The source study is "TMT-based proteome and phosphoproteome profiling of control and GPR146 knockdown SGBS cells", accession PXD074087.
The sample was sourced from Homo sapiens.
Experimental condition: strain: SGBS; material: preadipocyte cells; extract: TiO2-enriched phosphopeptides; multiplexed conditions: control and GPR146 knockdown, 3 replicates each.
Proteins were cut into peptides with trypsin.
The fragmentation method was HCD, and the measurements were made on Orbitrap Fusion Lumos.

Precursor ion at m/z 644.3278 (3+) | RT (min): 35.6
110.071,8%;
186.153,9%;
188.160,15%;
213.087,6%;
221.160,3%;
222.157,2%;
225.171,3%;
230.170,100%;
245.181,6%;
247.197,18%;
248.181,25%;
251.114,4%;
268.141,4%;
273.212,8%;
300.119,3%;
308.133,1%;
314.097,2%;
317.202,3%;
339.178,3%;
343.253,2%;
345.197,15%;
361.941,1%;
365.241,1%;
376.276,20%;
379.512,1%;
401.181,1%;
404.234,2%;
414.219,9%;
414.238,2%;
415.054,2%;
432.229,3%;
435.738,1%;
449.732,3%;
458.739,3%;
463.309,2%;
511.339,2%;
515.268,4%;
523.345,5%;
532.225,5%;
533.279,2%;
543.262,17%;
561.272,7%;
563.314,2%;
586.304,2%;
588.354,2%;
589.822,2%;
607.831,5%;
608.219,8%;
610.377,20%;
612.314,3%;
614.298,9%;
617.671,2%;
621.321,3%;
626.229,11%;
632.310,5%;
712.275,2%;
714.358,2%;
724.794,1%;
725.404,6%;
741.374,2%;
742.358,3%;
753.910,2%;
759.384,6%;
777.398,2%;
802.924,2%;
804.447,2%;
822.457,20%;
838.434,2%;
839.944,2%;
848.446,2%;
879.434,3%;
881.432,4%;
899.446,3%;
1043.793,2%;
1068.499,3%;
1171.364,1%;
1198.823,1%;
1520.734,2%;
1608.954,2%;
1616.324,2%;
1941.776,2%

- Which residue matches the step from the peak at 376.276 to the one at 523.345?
  The gap equals 147.069 and corresponds to phenylalanine (F), which has a residue mass of 147.068.

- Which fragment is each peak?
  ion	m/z
y1	376.276
y2	523.345
y3	610.377
y4	725.404
y5	822.457
b1	345.197
b4	712.275
y5-18	804.447
b2-98	414.219
b3-98	543.262
b4-98	614.298
b5-98	742.358
b6-98^2+	449.732
b9-98^2+	612.314
a1	317.202
int PDS	300.119
whole tag	230.170

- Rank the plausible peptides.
  (+229.16)-DS(+79.97)EAQRLPDSFK(+229.16) - secure

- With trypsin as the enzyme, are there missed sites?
  1, after R6.

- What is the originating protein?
  Stomatin (STOM, P27105), residues 9 to 20.

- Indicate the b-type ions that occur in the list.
  b1 and b4.